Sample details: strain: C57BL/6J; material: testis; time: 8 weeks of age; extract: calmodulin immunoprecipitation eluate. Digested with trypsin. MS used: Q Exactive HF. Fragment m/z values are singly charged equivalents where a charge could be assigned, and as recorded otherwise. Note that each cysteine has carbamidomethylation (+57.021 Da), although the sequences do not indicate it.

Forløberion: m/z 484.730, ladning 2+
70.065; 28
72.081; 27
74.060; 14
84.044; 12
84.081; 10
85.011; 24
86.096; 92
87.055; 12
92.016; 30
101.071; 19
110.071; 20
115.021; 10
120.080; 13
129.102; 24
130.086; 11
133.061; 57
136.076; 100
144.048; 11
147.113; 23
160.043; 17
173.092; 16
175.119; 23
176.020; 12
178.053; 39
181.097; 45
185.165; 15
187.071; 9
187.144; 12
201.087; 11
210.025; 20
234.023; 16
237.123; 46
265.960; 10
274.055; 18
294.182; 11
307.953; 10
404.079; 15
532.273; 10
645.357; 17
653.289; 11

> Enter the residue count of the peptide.
Peptide length = 7 residues.

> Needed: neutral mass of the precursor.
A neutral mass of 967.445 Da follows from (m/z − 1.00728) × 2.

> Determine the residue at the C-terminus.
Residue: arginine (R).

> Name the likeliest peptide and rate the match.
YCIEVER (prob. 95%)

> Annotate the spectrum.
175.119 = y1 +R; 532.273 = y4 +EVE; 645.357 = y5 +I; 72.081 = V immonium; 84.044 = E-H2O immonium; 86.096 = L/I immonium; 136.076 = Y immonium